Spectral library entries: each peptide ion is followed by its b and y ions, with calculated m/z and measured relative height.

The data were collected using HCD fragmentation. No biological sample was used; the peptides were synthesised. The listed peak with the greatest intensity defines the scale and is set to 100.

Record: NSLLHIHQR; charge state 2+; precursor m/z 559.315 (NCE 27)
mz:303.1775; intensity:24.4; annotation:y2
mz:315.1663; intensity:48.8; annotation:b3
mz:402.2354; intensity:39.0; annotation:y6²⁺
mz:428.2504; intensity:13.4; annotation:b4
mz:440.2365; intensity:54.9; annotation:y3
mz:458.7774; intensity:24.4; annotation:y7²⁺
mz:502.2934; intensity:19.5; annotation:y8²⁺
mz:553.3205; intensity:43.9; annotation:y4
mz:565.3093; intensity:20.7; annotation:b5
mz:678.3933; intensity:23.2; annotation:b6
mz:690.3794; intensity:100.0; annotation:y5
mz:803.4635; intensity:56.1; annotation:y6
mz:916.5475; intensity:21.9; annotation:y7

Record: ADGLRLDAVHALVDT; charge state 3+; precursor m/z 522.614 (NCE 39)
mz:120.0655; intensity:60.0; annotation:y1
mz:187.0713; intensity:8.0; annotation:b2
mz:235.0925; intensity:14.0; annotation:y2
mz:244.0928; intensity:2.0; annotation:b3
mz:406.7167; intensity:2.0; annotation:b8²⁺
mz:513.2780; intensity:2.0; annotation:b5
mz:524.7803; intensity:100.0; annotation:b10²⁺
mz:560.2989; intensity:40.0; annotation:b11²⁺
mz:616.8409; intensity:6.0; annotation:b12²⁺
mz:626.3621; intensity:8.0; annotation:b6
mz:723.8886; intensity:1.0; annotation:b14²⁺
mz:741.3890; intensity:19.0; annotation:b7
mz:812.4261; intensity:29.0; annotation:b8
mz:911.4945; intensity:94.0; annotation:b9
mz:1048.5535; intensity:3.0; annotation:b10

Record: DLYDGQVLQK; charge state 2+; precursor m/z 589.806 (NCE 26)
mz:147.1128; intensity:13.0; annotation:y1
mz:229.1183; intensity:53.0; annotation:b2
mz:275.1714; intensity:11.0; annotation:y2
mz:388.2554; intensity:18.0; annotation:y3
mz:392.1816; intensity:9.0; annotation:b3
mz:475.7507; intensity:38.0; annotation:y8²⁺
mz:487.3239; intensity:12.0; annotation:y4
mz:507.2086; intensity:5.0; annotation:b4
mz:532.2928; intensity:2.0; annotation:y9²⁺
mz:564.2300; intensity:1.0; annotation:b5
mz:615.3824; intensity:4.0; annotation:y5
mz:672.4039; intensity:52.0; annotation:y6
mz:692.2886; intensity:3.0; annotation:b6
mz:787.4308; intensity:92.0; annotation:y7
mz:791.3570; intensity:5.0; annotation:b7
mz:904.4411; intensity:2.0; annotation:b8
mz:950.4942; intensity:100.0; annotation:y8
mz:1032.4996; intensity:1.0; annotation:b9

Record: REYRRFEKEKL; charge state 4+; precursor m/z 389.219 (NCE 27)
mz:132.1019; intensity:5.0; annotation:y1
mz:286.1510; intensity:9.0; annotation:b2
mz:389.2123; intensity:100.0; annotation:b8³⁺
mz:423.5752; intensity:12.0; annotation:y9³⁺
mz:432.2266; intensity:5.0; annotation:b9³⁺
mz:474.9249; intensity:24.0; annotation:b10³⁺
mz:647.8362; intensity:1.0; annotation:b9²⁺

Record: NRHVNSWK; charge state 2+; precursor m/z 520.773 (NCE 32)
mz:147.1128; intensity:100.0; annotation:y1
mz:271.1513; intensity:14.0; annotation:b2
mz:311.1644; intensity:12.0; annotation:b5²⁺
mz:333.1921; intensity:15.0; annotation:y2
mz:354.6805; intensity:15.0; annotation:b6²⁺
mz:408.2102; intensity:7.0; annotation:b3
mz:420.2242; intensity:9.0; annotation:y3
mz:507.2786; intensity:21.0; annotation:b4
mz:534.2671; intensity:12.0; annotation:y4
mz:621.3216; intensity:21.0; annotation:b5
mz:708.3536; intensity:29.0; annotation:b6
mz:770.3944; intensity:13.0; annotation:y6
mz:894.4329; intensity:29.0; annotation:b7

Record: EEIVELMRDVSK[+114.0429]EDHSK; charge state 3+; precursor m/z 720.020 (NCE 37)
mz:147.1128; intensity:16.0; annotation:y1
mz:234.1448; intensity:23.0; annotation:y2
mz:259.0925; intensity:100.0; annotation:b2
mz:371.2037; intensity:42.0; annotation:y3
mz:372.1765; intensity:17.0; annotation:b3
mz:471.2449; intensity:4.0; annotation:b4
mz:486.2307; intensity:17.0; annotation:y4
mz:615.2733; intensity:12.0; annotation:y5
mz:723.3437; intensity:13.0; annotation:y11²⁺
mz:779.8857; intensity:35.0; annotation:y12²⁺
mz:844.4121; intensity:66.0; annotation:b7
mz:893.9412; intensity:45.0; annotation:y14²⁺
mz:894.4276; intensity:37.0; annotation:b14²⁺
mz:944.4432; intensity:16.0; annotation:y7
mz:950.4833; intensity:22.0; annotation:y15²⁺
mz:1158.5386; intensity:7.0; annotation:y9